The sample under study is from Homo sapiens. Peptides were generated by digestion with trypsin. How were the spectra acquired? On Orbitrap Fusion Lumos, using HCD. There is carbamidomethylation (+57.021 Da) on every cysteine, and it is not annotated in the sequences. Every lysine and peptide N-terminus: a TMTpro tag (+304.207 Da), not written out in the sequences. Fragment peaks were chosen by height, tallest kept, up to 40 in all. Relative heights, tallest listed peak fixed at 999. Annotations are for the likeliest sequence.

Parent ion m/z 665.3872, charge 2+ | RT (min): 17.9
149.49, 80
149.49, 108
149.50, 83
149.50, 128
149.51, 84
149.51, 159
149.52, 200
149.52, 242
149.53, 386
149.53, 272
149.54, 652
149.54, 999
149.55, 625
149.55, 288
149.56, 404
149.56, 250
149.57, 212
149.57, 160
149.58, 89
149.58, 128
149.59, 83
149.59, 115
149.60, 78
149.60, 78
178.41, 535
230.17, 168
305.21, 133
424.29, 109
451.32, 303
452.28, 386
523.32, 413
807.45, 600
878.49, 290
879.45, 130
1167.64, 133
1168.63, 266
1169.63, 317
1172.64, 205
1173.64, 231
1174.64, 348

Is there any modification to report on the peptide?
No modification to report.

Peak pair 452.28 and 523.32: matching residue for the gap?
Measured gap 71.04 versus residue mass 71.04: a match to alanine (A).

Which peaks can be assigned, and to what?
451.32: y1 +K; 807.45: y5; 878.49: y6 +A; 452.28: b1 +F; 523.32: b2 +A; 879.45: b6; 424.29: a1; 305.21: cleaved tag

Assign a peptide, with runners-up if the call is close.
FAPSGDK
Estimated probability: 85%
Other possibilities: none